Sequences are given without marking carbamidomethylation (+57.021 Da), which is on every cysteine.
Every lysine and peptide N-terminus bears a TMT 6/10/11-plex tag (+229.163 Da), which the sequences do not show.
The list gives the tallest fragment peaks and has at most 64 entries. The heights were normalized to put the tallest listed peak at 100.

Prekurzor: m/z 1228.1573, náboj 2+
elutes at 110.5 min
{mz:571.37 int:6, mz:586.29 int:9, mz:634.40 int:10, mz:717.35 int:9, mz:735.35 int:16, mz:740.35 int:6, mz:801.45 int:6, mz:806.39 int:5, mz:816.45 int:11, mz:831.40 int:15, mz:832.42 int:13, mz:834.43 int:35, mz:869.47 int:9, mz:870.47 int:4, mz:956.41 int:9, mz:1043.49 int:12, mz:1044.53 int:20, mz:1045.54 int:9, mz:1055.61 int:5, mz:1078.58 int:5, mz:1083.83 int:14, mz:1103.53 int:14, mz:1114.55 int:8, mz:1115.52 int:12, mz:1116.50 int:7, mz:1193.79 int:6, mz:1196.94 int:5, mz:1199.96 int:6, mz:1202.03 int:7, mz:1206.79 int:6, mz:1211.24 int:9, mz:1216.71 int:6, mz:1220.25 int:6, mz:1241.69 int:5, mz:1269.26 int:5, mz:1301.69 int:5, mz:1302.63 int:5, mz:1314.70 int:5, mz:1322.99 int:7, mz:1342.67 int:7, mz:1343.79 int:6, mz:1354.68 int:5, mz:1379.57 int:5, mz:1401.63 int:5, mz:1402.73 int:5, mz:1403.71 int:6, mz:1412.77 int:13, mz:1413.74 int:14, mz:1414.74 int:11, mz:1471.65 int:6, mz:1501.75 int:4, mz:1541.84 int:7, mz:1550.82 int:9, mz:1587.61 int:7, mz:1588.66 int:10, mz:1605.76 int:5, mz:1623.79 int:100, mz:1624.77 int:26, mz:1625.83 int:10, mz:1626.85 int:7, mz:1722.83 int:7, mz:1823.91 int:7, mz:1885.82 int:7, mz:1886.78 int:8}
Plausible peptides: {"LVEGLQGQTWAPDWVEELR": 0.90}
Elemental formula: C109[13C]4H172N27[15N]O33
Precursor error: +10.4 ppm
Explained intensity: 14%
Bonds covered: 6 of 18
From protein: 2-hydroxyacyl-CoA lyase 2 (ILVBL, A1L0T0)
Residues: 405-423
Neutral mass: 2454.300 Da
Assignments:
  571.37 b3
  831.40 y6
  869.47 b6
  870.47 b6+i
  1043.49 y8
  1114.55 y9
  1401.63 y11
  1402.73 y11+i
  1412.77 b11
  1413.74 b11+i

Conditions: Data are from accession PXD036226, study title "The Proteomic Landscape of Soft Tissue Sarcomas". organism=Homo sapiens. Conditions of this sample: material: formalin-fixed paraffin-embedded tumour tissue; clinical group: soft tissue sarcoma; mixed: 10 sarcoma patient samples plus pooled reference; fraction: high-pH fraction 04. Proteolysis was carried out with trypsin. Instrument: Orbitrap Fusion Lumos; fragmentation: CID. Fragment masses are of low resolution, good to about 0.5 m/z.